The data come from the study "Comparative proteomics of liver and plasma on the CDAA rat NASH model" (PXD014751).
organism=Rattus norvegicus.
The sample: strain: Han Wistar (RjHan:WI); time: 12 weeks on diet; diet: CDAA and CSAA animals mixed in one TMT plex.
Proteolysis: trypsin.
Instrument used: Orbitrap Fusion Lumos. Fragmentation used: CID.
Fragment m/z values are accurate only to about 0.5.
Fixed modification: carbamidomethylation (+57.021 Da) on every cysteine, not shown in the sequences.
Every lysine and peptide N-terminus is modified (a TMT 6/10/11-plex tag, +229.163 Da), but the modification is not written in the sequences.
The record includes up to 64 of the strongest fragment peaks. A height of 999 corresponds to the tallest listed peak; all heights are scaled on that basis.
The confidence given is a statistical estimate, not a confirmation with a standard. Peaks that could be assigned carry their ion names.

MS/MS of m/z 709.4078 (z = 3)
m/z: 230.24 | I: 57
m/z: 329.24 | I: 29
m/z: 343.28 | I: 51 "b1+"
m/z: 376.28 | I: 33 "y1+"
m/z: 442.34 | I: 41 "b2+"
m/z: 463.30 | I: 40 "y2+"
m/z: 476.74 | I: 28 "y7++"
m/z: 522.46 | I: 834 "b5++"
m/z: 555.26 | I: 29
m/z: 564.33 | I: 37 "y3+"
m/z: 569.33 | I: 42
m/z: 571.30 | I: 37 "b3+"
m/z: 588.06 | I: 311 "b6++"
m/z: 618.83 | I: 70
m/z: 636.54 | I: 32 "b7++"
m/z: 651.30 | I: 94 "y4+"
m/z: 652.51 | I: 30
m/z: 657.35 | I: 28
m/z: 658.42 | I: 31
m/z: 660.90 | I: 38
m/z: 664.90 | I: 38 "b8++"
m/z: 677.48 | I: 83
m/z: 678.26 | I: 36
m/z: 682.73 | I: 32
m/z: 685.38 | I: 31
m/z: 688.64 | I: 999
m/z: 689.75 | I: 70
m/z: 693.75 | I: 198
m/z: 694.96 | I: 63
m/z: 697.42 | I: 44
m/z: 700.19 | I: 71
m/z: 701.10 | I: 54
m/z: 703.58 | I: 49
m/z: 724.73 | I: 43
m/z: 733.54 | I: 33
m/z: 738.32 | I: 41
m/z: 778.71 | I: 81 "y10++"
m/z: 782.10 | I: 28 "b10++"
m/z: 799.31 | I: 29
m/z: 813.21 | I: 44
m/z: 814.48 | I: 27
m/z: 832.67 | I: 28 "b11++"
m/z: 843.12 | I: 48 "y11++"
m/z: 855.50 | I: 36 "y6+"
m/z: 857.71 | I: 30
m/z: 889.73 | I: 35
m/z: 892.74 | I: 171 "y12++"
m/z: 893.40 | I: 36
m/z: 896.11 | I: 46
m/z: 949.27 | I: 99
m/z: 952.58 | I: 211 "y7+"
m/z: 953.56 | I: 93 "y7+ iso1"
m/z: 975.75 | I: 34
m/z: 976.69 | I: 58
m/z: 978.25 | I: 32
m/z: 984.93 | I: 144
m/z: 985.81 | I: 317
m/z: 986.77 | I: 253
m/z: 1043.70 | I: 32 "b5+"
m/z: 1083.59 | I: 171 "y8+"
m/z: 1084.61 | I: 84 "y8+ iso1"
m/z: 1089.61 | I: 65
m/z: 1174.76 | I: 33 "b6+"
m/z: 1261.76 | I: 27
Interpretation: IVEKDMPGFSTSK 99%
PTMs: only the fixed ones; Calculated mass: 2125.2062 Da; Mass error: -2.2 ppm; Intensity explained: 43%; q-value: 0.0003; Organism: Rattus norvegicus; Peptide ends: one end was not made by the enzyme; Order not fixed by the main ion series: K4-D5